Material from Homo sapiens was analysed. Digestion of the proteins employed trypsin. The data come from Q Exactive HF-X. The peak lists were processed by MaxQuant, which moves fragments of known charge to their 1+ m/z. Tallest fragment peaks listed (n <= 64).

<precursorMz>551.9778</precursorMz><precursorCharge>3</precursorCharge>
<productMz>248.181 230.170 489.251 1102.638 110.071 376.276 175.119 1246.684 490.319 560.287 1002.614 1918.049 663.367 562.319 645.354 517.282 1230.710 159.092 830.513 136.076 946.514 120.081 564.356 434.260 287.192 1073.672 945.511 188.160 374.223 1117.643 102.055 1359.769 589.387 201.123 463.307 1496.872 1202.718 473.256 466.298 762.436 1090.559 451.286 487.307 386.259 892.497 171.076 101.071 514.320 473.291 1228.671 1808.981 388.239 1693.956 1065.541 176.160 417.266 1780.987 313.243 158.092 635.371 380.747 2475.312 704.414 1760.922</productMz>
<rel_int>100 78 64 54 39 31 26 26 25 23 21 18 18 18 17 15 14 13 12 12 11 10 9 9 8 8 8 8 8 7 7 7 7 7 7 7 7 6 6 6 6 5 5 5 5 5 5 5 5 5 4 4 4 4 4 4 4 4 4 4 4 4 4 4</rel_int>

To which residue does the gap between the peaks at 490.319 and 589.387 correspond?
A gap of 99.068 fits valine (V), residue mass 99.068.

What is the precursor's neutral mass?
Taking the proton mass 1.00728 off the m/z and then multiplying by 3 gives 1652.912 Da.

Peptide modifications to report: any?
Yes. Mods: a TMT 6/10/11-plex tag on the N-terminus and a TMT 6/10/11-plex tag on K11.

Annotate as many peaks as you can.
230.170 = tag ion; 376.276 = y1; 490.319 = y2; 663.367 = b4; 562.319 = b3; 645.354 = b4-H2O; 120.081 = immonium F; 434.260 = b2; 287.192 = b1; 589.387 = y3; 762.436 = b5; 892.497 = y6; 101.071 = immonium Q; 473.291 = y2-NH3; 1065.541 = b8; 635.371 = a4; 704.414 = y4

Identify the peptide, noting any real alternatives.
[TMT6plex]-GFQTVTSDVNK[TMT6plex]
Est. probability: 99%